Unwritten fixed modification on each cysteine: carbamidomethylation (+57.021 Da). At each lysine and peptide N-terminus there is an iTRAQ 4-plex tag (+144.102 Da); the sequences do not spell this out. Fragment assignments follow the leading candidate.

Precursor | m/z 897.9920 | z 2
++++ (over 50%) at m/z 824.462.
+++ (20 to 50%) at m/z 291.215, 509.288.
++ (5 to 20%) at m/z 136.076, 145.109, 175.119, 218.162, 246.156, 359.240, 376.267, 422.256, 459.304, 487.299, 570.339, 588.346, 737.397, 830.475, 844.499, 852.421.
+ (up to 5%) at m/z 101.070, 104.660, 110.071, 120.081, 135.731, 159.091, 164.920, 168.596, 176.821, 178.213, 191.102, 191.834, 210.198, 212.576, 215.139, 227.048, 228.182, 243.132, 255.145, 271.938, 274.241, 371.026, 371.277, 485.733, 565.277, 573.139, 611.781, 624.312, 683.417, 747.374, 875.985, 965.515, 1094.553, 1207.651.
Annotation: y1 at 291.215; y2 at 422.256; y3 at 509.288; y4 at 624.312; y5 at 737.397; y6 at 852.421; y7 at 965.515; y8 at 1094.553; b1 at 246.156; b2 at 359.240; b3 at 487.299; b4 at 588.346; b6 at 830.475; b4-H2O at 570.339; b5-H2O at 683.417; a1 at 218.162; a3 at 459.304; internal-TL at 215.139; internal-LE at 243.132; imm(Q) at 101.070; cleaved tag at 145.109
Call: TLQTLEIDLDSMK (very strong, 99%)
Formula: C72[13C]6H135N17[15N]2O26S
Theoretical neutral mass: 1793.9688 Da
Mass error: +0.3 ppm
Bond coverage: 12 of 12
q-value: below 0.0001
Observed mass: 1793.969 Da
Order taken from the database: none

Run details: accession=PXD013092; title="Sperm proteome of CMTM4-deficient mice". The analysed material came from Mus musculus. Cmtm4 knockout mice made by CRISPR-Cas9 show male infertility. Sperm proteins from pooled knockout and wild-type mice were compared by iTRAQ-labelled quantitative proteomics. The sample: material: sperm; itraq mix: Cmtm4 knockout and wild type. enzyme=trypsin. The mass spectrometer used for acquisition was Q Exactive.